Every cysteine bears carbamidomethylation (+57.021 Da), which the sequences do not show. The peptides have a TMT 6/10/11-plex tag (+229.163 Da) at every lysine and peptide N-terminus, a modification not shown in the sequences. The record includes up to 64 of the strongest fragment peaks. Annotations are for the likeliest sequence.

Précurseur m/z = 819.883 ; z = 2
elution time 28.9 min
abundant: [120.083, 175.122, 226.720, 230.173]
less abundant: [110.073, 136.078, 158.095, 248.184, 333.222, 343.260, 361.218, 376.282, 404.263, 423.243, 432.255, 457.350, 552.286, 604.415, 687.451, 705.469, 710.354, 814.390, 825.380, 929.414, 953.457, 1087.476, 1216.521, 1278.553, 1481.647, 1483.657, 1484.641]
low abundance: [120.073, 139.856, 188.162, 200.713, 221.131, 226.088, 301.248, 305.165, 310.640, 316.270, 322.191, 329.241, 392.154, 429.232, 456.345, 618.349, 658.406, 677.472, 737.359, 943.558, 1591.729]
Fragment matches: {"175.122": "y1 +R", "322.191": "y2 +F", "423.243": "y3 +T", "552.286": "y4 +E", "814.390": "y6 +FD", "929.414": "y7 +D", "1278.553": "y10 +AYD", "361.218": "b1 +M", "432.255": "b2 +A", "710.354": "b4 +YD", "825.380": "b5 +D", "1087.476": "b7 +FD", "1216.521": "b8 +E", "158.095": "y1-NH3", "305.165": "y2-NH3", "333.222": "a1", "404.263": "a2", "392.154": "int FDE", "120.083": "imm(F)", "136.078": "imm(Y)", "230.173": "cleaved tag"}
Best match: MAYDDFDETFR 99%
Modifications: only the fixed ones | Intensity explained: 55% | Bonds covered: 8 of 10 | Observed mass: 1637.751 Da | Order not shown by the fragments: Y3-D4, F6-D7

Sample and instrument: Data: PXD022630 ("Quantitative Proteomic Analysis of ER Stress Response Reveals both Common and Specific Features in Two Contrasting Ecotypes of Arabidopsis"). Taxon: Arabidopsis thaliana. Experimental condition: material: whole seedlings. Digest: trypsin. The instrument in this experiment was Q Exactive; ions were fragmented by HCD.